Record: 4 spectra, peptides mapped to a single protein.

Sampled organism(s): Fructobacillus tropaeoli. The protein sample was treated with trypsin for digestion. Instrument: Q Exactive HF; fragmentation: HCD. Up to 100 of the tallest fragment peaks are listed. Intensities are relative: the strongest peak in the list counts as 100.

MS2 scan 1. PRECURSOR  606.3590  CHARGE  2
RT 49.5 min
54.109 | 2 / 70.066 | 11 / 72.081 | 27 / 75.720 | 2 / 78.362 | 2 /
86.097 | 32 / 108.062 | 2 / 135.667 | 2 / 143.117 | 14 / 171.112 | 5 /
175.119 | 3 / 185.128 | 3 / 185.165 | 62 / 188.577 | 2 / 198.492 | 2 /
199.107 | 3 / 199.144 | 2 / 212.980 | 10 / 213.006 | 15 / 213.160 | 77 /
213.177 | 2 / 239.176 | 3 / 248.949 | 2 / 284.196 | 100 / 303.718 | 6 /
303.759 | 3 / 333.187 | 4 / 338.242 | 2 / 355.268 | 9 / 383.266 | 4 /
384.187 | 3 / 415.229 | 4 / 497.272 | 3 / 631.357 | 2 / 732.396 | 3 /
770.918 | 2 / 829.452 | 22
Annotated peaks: {"y1 +R": 175.119, "y3 +GT": 333.187, "y6 +NAI": 631.357, "y7 +T": 732.396, "y8 +P": 829.452, "y8++": 415.229, "b2 +VI": 213.160, "b3 +A": 284.196, "b4 +V": 383.266, "a2": 185.165, "a4": 355.268, "internal AV-CO": 143.117, "internal AV": 171.112, "internal IA": 185.128, "internal PT": 199.107, "internal PTNA": 384.187, "internal PTNAI": 497.272, "immonium P": 70.066, "immonium V": 72.081, "immonium L/I": 86.097}
Leading candidate: VIAVPTNAIGTR
Chance of being right: 99%

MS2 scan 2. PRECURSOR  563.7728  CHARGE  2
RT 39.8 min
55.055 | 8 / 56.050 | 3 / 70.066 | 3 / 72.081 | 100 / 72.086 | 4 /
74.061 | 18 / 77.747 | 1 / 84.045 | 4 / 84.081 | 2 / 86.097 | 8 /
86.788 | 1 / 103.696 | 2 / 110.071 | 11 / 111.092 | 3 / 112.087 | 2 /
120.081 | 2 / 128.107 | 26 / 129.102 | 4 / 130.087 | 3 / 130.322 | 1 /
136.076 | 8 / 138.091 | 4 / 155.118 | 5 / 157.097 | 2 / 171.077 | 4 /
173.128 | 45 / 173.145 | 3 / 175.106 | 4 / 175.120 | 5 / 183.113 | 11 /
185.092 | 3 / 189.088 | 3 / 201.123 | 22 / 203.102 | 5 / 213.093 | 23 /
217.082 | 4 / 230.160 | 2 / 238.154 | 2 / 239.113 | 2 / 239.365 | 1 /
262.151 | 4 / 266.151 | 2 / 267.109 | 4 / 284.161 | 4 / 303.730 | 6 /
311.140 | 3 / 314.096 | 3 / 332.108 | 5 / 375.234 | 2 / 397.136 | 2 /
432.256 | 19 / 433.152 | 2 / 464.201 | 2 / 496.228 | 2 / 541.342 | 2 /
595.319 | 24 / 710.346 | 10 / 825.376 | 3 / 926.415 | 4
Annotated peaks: {"y1 +R": 175.120, "y2 +S": 262.151, "y3 +L": 375.234, "y4 +G": 432.256, "y5 +Y": 595.319, "y6 +D": 710.346, "y7 +D": 825.376, "y8 +T": 926.415, "b2 +VT": 201.123, "b2-H2O": 183.113, "b3-H2O": 284.161, "a2": 173.128, "internal TT-CO": 175.106, "internal TT-H2O": 185.092, "internal TD-CO": 189.088, "internal TT": 203.102, "internal TD": 217.082, "internal TDD-H2O": 314.096, "internal TDD": 332.108, "immonium V": 72.081, "immonium T": 74.061, "immonium L/I": 86.097, "immonium R-NH3": 112.087, "immonium Y": 136.076}
Leading candidate: VTTDDYGLSR
Chance of being right: 99%

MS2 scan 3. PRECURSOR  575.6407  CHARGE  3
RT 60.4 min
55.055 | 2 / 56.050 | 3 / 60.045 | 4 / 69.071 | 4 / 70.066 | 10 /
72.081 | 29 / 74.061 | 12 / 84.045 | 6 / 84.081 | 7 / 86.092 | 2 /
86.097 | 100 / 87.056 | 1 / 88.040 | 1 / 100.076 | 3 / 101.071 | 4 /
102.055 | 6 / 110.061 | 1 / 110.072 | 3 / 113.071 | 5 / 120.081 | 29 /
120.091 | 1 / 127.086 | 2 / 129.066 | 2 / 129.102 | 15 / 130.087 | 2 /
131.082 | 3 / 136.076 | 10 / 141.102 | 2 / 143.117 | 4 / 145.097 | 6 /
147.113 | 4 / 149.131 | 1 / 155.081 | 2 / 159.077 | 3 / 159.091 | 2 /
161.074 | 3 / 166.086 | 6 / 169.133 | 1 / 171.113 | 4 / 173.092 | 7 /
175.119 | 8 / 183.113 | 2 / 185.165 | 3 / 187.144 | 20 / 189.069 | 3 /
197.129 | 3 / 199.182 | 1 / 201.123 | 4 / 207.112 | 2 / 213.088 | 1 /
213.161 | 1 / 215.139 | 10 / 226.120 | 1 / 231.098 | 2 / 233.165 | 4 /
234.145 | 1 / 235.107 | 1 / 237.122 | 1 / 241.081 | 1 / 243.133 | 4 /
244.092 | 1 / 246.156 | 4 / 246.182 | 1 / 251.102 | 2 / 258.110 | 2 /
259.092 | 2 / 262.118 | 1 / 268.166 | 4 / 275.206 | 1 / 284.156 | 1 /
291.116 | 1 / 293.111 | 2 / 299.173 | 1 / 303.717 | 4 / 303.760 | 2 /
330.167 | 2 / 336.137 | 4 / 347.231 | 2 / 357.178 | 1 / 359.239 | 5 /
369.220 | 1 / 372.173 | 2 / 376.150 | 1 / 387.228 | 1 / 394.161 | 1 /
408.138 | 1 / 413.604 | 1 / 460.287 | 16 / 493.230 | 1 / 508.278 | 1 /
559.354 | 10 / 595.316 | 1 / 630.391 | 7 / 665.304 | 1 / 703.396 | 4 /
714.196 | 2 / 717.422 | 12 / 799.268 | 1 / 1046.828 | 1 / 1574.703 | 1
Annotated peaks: {"y1 +R": 175.119, "y2 +A": 246.156, "y3 +I": 359.239, "y4 +T": 460.287, "y5 +V": 559.354, "y6 +A": 630.391, "y7 +S": 717.422, "b2 +AT": 173.092, "b4 +LT": 387.228, "b6 +DY": 665.304, "b2-H2O": 155.081, "b3-H2O": 268.166, "a2": 145.097, "internal SA-CO": 131.082, "internal AV-CO": 143.117, "internal SA": 159.077, "internal AV": 171.113, "internal IS-H2O": 183.113, "internal TL-CO": 187.144, "internal TL-H2O": 197.129, "internal IS": 201.123, "internal ET-H2O": 213.088, "internal TL": 215.139, "internal ET": 231.098, "internal YE": 293.111, "internal LTD": 330.167, "internal YET-H2O": 376.150, "internal YET": 394.161, "internal DYE": 408.138, "internal LTDY": 493.230, "immonium S": 60.045, "immonium V": 72.081, "immonium T": 74.061, "immonium E-H2O": 84.045, "immonium L/I": 86.097, "immonium D": 88.040, "immonium E": 102.055, "immonium Y": 136.076}
Leading candidate: ATLTDYETISAVTIAR
Chance of being right: 99%

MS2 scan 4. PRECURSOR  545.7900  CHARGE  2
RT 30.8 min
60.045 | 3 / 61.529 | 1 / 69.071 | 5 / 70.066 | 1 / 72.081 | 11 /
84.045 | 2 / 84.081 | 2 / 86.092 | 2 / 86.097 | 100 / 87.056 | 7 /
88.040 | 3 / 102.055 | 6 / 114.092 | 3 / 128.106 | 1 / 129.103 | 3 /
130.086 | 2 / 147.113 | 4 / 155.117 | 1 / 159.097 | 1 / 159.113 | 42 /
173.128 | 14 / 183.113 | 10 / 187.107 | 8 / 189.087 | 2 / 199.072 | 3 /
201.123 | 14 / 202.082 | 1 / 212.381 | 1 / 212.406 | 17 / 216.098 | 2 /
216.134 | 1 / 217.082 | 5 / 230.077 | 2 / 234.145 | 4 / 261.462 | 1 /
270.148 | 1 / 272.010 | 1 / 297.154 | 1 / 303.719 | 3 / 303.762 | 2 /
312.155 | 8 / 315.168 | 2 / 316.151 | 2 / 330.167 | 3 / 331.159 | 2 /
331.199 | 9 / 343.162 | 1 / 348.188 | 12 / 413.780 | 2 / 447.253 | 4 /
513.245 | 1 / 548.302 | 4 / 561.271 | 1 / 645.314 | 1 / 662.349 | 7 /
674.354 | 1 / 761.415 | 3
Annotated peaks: {"y1 +K": 147.113, "y2 +S": 234.145, "y3 +N": 348.188, "y4 +V": 447.253, "y5 +T": 548.302, "y6 +N": 662.349, "y7 +V": 761.415, "b2 +IS": 201.123, "b3 +E": 330.167, "y1-H2O": 129.103, "y1-NH3": 130.086, "y2-H2O": 216.134, "y3-NH3": 331.159, "y6-NH3": 645.314, "b2-H2O": 183.113, "b3-H2O": 312.155, "a2": 173.128, "internal SE-CO": 189.087, "internal SE-H2O": 199.072, "internal NS": 202.082, "internal NT": 216.098, "internal SE": 217.082, "internal VNT-H2O": 297.154, "internal VNT": 315.168, "internal SEV": 316.151, "internal EVN": 343.162, "immonium S": 60.045, "immonium V": 72.081, "immonium E-H2O": 84.045, "immonium K-NH3": 84.081, "immonium L/I": 86.097, "immonium N": 87.056, "immonium E": 102.055}
Leading candidate: ISEVNTVNSK
Chance of being right: 99%

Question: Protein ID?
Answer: Cell shape-determining protein MreC (mreC, A0A3F3H172).

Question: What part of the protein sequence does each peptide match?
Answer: VIAVPTNAIGTR (54-65), ATLTDYETISAVTIAR (114-129), ISEVNTVNSK (164-173), VTTDDYGLSR (250-259).

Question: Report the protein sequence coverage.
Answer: 17% of the sequence (48 out of 284 residues).